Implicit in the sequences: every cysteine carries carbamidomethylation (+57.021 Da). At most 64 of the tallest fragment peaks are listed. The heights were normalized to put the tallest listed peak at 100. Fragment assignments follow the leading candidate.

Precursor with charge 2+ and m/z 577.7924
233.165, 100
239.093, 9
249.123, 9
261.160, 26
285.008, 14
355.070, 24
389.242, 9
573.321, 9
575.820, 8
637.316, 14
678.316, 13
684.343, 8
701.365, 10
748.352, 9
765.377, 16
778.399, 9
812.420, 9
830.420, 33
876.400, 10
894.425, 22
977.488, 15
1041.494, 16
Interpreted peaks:
- y3 +LEK, 389.242
- y5 +TM[+15.9949], 637.316
- y6 +Q, 765.377
- y7 +E, 894.425
- y8 +F, 1041.494
- b2 +LF, 261.160
- y5-CH4SO, 573.321
- y6-NH3, 748.352
- y7-H2O, 876.400
- y8-CH4SO, 977.488
- a2, 233.165
Peptide: LFEQTM[+15.9949]LEK (99%)
Precursor error: +1.2 ppm; Explained intensity: 63%; Backbone bonds with an ion: 5 of 8

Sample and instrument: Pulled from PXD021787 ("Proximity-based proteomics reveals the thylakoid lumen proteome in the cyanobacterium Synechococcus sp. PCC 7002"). The study's record names Synechococcus sp. and Picosynechococcus sp. PCC 7002. The sample: strain: PCC 7002; material: cells; medium: A+ medium, 37 °C, continuous light; treatment: biotin-phenol 2.5 mM 30 min then H2O2 10 mM 1 min (APEX2 labelling); extract: streptavidin enrichment of biotinylated proteins, on-bead trypsin digest. Digestion enzyme: trypsin. Instrument for these spectra: Q Exactive HF-X. The peak lists were processed by MaxQuant, which moves fragments of known charge to their 1+ m/z.